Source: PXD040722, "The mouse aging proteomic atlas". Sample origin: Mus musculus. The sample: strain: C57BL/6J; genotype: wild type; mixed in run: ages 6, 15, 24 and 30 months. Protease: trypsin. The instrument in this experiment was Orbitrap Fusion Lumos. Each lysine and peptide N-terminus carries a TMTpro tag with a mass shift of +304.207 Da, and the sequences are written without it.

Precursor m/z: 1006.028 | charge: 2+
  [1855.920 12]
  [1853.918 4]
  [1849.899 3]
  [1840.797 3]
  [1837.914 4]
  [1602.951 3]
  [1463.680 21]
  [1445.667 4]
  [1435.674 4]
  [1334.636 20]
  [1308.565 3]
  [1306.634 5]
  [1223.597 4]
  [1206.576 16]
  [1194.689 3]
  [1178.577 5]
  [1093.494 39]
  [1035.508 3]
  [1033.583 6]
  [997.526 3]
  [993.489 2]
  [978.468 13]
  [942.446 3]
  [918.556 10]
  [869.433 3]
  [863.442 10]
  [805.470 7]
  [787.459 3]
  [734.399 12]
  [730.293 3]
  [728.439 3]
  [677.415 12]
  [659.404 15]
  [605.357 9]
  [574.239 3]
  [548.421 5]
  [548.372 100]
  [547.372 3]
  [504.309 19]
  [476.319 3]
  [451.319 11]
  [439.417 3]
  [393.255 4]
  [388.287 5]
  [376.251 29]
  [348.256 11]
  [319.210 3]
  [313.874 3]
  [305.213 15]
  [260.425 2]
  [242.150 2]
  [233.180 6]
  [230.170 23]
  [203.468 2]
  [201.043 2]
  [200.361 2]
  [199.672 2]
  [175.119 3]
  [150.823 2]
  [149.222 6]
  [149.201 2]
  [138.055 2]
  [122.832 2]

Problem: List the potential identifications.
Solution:
1) AQTEEDDLQEPK (prob. 99%)

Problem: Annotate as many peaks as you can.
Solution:
- internal-LQ, 242.150
- cleaved tag, 305.213
- a1+, 348.256
- b1+, 376.251
- y1+, 451.319
- a2+, 476.319
- b2+, 504.309
- y2+, 548.372
- b3+, 605.357
- y3-H2O+, 659.404
- y3+, 677.415
- b4+, 734.399
- y4-H2O+, 787.459
- y4+, 805.470
- b5+, 863.442
- y5+, 918.556
- b6+, 978.468
- y6+, 1033.583
- b7+, 1093.494
- a8+, 1178.577
- b8+, 1206.576
- a9+, 1306.634
- b9+, 1334.636
- b10-H2O+, 1445.667
- b10+, 1463.680

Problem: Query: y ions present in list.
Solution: y1, y2, y3, y4, y5 and y6.